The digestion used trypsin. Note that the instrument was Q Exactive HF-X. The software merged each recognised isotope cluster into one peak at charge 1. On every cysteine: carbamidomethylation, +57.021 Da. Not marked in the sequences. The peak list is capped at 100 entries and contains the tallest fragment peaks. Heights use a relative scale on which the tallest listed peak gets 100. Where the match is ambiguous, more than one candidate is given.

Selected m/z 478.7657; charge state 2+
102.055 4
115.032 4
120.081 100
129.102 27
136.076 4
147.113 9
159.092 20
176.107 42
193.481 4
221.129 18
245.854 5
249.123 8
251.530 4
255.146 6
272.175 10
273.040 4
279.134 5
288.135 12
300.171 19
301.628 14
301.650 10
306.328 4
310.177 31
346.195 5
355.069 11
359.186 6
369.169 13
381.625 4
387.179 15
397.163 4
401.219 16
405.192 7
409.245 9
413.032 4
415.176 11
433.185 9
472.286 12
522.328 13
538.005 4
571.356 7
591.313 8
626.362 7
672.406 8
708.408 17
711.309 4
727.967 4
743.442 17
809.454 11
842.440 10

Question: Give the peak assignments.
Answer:
- F immonium, 120.08
- y1-H2O, 129.10
- Y immonium, 136.08
- y1, 147.11
- W immonium, 159.09
- a2, 221.13
- b2, 249.12
- int. WL-CO, 272.18
- int. TW, 288.14
- int. WL, 300.17
- y2, 310.18
- y5-NH3²⁺, 346.20
- int. TWL, 401.22
- y3, 409.25
- y4, 522.33
- y5, 708.41
- y6, 809.45

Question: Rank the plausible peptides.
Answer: {"FTWLVYK": 0.99}

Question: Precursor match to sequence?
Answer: Calculated m/z: 478.7656; error: +0.1 ppm.

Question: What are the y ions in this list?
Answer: y1, y2, y3, y4, y5 and y6.

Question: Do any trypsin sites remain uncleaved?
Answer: Missed cleavages: none.

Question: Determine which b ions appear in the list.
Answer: b2.